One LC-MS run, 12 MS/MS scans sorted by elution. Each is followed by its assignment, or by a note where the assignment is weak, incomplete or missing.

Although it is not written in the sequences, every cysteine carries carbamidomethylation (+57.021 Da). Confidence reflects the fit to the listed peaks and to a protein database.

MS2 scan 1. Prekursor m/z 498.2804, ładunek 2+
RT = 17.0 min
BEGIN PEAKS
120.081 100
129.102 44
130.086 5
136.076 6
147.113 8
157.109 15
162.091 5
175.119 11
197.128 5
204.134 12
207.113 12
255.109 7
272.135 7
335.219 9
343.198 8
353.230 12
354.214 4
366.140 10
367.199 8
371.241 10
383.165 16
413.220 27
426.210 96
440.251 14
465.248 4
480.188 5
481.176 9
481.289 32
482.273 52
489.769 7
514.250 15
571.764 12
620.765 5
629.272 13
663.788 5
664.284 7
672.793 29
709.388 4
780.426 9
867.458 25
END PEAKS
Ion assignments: 129.102 y1-H2O, 130.086 y1-NH3, 136.076 imm. Y, 147.113 y1, 204.134 y2, 367.199 y3, 489.769 precursor-NH3++, 709.388 y6, 780.426 y7, 867.458 y8
Putative peptide: KSATQLYGK, 0.90

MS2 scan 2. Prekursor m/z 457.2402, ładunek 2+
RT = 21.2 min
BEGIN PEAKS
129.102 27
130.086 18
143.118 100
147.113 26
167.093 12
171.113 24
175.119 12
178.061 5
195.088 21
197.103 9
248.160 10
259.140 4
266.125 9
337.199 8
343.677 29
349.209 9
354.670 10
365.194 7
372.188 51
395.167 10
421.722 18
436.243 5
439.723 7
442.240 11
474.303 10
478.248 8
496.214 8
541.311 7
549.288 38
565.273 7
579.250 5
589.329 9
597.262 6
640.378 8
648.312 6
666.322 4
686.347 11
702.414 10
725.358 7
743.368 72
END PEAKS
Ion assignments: 129.102 y1-H2O, 130.086 y1-NH3, 147.113 y1, 248.160 y2, 648.312 b6-H2O, 666.322 b6
Putative peptide: KTDHSPTK, 0.50 / HQAEISTK, 0.10 / anything else, 0.40

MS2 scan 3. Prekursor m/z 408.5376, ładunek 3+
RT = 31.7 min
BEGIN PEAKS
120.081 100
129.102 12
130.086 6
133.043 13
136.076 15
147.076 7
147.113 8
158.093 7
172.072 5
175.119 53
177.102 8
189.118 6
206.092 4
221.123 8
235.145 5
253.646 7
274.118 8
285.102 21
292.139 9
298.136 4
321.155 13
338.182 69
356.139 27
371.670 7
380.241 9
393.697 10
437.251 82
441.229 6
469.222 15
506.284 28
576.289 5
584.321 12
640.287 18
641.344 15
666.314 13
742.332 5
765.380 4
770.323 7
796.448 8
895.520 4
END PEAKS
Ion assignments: 120.081 imm. F, 136.076 imm. Y, 158.093 y1-NH3, 172.072 int(NG), 175.119 y1, 285.102 b2, 292.139 b5++, 321.155 y2-NH3, 338.182 y2, 356.139 b3, 437.251 y3, 441.229 a4, 469.222 b4, 576.289 b6-CH4SO, 584.321 y4, 640.287 b6, 641.344 y5, 770.323 b7-NH3
Putative peptide: M(ox)HAINGFVYR, 0.99

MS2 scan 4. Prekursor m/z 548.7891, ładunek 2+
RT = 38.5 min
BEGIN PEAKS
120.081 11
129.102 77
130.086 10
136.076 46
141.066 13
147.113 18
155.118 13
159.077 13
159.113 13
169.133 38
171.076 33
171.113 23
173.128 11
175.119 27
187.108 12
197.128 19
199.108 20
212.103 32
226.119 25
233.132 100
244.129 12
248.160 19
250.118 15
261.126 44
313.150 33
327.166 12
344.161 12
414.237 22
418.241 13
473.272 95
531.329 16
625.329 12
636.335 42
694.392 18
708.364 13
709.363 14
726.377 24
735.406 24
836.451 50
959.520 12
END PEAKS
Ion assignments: 129.102 y1-H2O, 130.086 y1-NH3, 136.076 imm. Y, 147.113 y1, 197.128 b2-CH4SO, 226.119 int(PQ), 233.132 a2, 248.160 y2, 261.126 b2, 327.166 int(PQT), 344.161 b3-H2O, 473.272 y4, 636.335 y5, 735.406 y6, 836.451 y7
Putative peptide: M(ox)LTVYPQTK, 0.99

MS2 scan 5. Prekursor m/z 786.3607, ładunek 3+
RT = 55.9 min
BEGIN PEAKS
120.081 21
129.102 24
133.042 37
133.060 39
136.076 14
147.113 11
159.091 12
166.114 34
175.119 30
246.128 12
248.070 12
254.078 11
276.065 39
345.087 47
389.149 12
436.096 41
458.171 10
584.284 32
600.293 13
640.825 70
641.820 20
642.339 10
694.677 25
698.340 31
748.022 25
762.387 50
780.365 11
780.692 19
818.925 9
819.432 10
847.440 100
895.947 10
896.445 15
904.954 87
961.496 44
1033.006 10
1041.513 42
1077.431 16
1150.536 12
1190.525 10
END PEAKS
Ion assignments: 133.042 imm. C(cam), 136.076 imm. Y, 166.114 y2++, 175.119 y1, 248.070 a2, 276.065 b2, 389.149 int(CLD), 436.096 b3, 584.284 y9++, 640.825 y10++, 694.677 y17+++, 698.340 y11++, 748.022 y18+++, 762.387 y12++, 780.365 precursor-H2O+++, 780.692 precursor-NH3+++, 818.925 y13++, 819.432 y13++ 13C, 847.440 y14++, 895.947 y15-H2O++, 896.445 y15-NH3++, 904.954 y15++, 961.496 y16++, 1033.006 y17-NH3++, 1041.513 y17++, 1077.431 b9, 1150.536 y9-NH3, 1190.525 b10
Putative peptide: DCCLDGIKDIPVSYTCERR, 0.99

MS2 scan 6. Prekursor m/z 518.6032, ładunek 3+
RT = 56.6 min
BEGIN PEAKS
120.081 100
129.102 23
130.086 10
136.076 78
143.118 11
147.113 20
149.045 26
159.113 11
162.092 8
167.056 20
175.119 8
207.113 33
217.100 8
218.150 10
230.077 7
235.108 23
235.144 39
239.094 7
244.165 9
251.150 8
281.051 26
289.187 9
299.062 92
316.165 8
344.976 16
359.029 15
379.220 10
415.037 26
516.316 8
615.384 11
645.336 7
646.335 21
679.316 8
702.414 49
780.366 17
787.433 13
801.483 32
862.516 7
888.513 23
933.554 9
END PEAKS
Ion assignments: 120.081 imm. F, 129.102 y1-H2O, 130.086 y1-NH3, 136.076 imm. Y, 147.113 y1, 218.150 y2, 235.144 a2, 646.335 y11++, 862.516 y7, 933.554 y8
Putative peptide: YVNDEAFIRDIAK, 0.90
Probable second peptide in the scan: FSVSVNIAAK, charge 2, m/z 518.30; its peaks: 235.108 b2, 289.187 y3, 516.316 y5, 615.384 y6, 702.414 y7, 801.483 y8, 888.513 y9

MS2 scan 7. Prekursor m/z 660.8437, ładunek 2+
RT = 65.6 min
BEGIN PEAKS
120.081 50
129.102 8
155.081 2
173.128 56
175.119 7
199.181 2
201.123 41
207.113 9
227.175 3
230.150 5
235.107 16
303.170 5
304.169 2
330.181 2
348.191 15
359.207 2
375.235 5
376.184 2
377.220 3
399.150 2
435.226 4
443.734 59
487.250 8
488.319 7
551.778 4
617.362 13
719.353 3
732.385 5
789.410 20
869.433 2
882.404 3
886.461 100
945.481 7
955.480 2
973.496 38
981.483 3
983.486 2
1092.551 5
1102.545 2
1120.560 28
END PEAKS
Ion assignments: 120.081 imm. F, 155.081 int(PG), 173.128 a2, 175.119 y1, 201.123 b2, 207.113 int(FS-CO), 235.107 int(FS), 330.181 b3-H2O, 348.191 b3, 375.235 y3, 399.150 int(PGDE), 435.226 b4, 443.734 y8++, 487.250 y9++, 488.319 y4, 551.778 y10-H2O++, 617.362 y5, 732.385 y6, 789.410 y7, 869.433 y8-NH3, 886.461 y8, 955.480 y9-H2O, 973.496 y9, 1102.545 y10-H2O, 1120.560 y10
Putative peptide: SLFSPGDEITVR, 0.99

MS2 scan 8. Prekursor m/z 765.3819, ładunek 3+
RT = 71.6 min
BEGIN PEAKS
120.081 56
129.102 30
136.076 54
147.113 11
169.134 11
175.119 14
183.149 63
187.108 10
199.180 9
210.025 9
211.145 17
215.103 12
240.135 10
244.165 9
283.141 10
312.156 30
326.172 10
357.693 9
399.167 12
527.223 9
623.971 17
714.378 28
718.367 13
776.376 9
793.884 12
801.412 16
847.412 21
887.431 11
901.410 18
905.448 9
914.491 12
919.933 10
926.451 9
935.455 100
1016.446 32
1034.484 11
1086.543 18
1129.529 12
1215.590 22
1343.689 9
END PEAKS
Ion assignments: 175.119 y1, 187.108 a2, 215.103 b2, 312.156 b3, 326.172 int(DPI), 357.693 y6++, 399.167 int(PWD), 527.223 int(PWDQ), 714.378 y6, 793.884 y14++, 801.412 y7, 914.491 y8, 926.451 y16-H2O++, 935.455 y16++, 1086.543 y10, 1215.590 y11, 1343.689 y12
Putative peptide: VDPIPWDQKEGDLSPDEVVR, 0.99

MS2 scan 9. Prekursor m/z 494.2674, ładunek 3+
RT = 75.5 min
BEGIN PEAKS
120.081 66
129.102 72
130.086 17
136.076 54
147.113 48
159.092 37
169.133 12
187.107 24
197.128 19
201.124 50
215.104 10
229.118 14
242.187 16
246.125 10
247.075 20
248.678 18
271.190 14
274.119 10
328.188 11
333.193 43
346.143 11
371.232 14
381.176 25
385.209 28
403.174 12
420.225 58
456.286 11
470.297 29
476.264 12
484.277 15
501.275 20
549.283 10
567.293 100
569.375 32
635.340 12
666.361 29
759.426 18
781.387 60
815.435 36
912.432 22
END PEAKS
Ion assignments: 120.081 imm. F, 129.102 y1-H2O, 130.086 y1-NH3, 147.113 y1, 159.092 imm. W, 187.107 int(DV-CO), 201.124 int(EV-CO), 215.104 int(DV), 229.118 int(EV), 242.187 b2, 246.125 int(SW-CO), 247.075 int(MD), 274.119 int(SW), 328.188 int(EVV), 333.193 y2, 346.143 int(VMD), 371.232 b3, 420.225 y3, 470.297 b4, 549.283 y4-H2O, 567.293 y4, 666.361 y5, 781.387 y6, 815.435 b7, 912.432 y7
Putative peptide: LKEVVMDVFSWK, 0.99

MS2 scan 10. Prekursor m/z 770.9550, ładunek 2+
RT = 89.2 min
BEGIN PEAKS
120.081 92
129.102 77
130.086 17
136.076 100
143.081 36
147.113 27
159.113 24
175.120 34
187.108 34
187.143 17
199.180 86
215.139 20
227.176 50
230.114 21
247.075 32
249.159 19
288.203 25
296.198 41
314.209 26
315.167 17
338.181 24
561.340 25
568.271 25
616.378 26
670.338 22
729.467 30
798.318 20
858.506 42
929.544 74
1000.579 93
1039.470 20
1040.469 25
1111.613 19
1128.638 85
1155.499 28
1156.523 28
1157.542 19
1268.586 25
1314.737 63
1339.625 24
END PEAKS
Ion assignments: 143.081 int(AA), 159.113 int(SV-CO), 175.120 y1, 187.108 int(SV), 199.180 a2, 227.176 b2, 296.198 b3-H2O, 314.209 b3, 315.167 int(SVQ), 616.378 y6, 729.467 y7, 858.506 y8, 929.544 y9, 1000.579 y10, 1111.613 y11-NH3, 1128.638 y11, 1314.737 y13
Putative peptide: LISVQAAELAALVSR, 0.99

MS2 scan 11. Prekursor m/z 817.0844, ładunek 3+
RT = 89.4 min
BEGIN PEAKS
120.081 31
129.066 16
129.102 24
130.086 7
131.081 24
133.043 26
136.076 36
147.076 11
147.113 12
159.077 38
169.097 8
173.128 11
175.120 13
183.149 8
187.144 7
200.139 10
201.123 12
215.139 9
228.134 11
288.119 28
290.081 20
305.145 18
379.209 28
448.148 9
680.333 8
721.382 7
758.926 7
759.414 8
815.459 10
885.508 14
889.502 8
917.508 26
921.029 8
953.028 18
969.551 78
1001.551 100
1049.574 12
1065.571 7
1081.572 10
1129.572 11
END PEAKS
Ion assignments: 120.081 imm. F, 129.066 int(AG), 131.081 a2, 133.043 imm. C(cam), 159.077 b2, 169.097 int(PA), 173.128 int(LS-CO), 175.120 y1, 201.123 int(LS), 288.119 b3, 290.081 int(EC), 379.209 y3, 448.148 b4, 680.333 y6, 721.382 y19+++, 758.926 y13++, 815.459 y14++, 885.508 y16-CH4SO++, 917.508 y16++, 921.029 y17-CH4SO++, 953.028 y17++, 969.551 y18-CH4SO++, 1001.551 y18++, 1049.574 y19-CH4SO++, 1081.572 y19++, 1129.572 b21-NH3++
Putative peptide: SAECPAGFIRPPLIM(ox)LSVDGFR, 0.90

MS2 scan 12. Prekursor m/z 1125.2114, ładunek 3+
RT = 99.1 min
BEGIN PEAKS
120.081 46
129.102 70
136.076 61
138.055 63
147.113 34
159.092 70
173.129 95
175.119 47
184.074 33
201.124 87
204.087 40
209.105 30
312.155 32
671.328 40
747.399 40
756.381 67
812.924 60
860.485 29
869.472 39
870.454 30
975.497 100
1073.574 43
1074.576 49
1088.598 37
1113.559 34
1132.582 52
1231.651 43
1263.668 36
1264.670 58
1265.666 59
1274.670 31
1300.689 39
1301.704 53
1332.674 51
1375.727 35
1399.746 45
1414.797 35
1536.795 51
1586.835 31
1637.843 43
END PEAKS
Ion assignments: 129.102 y1-H2O, 147.113 y1, 159.092 imm. W, 747.399 y7, 860.485 y8, 1088.598 y10, 1274.670 y11, 1375.727 y12
Putative peptide: NNQIETADAEWLPNDSSLTWLDLSGNQLTK, 0.60 / anything else, 0.40
Probable second peptide in the scan: DKKHDATMSVLDIGLLTGFTVDTNDLNLLSK, charge 3, m/z 1125.59; its peaks: 1132.582 y10, 1231.651 y11, 1536.795 y14, 1637.843 y15

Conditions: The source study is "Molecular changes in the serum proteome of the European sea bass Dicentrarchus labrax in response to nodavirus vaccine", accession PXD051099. The sample was obtained from Dicentrarchus labrax. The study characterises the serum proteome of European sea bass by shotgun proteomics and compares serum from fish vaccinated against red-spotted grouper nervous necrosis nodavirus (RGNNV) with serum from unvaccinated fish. Conditions of this sample: material: blood serum. Protein cleavage by trypsin. Spectra were acquired on Orbitrap Exploris 480.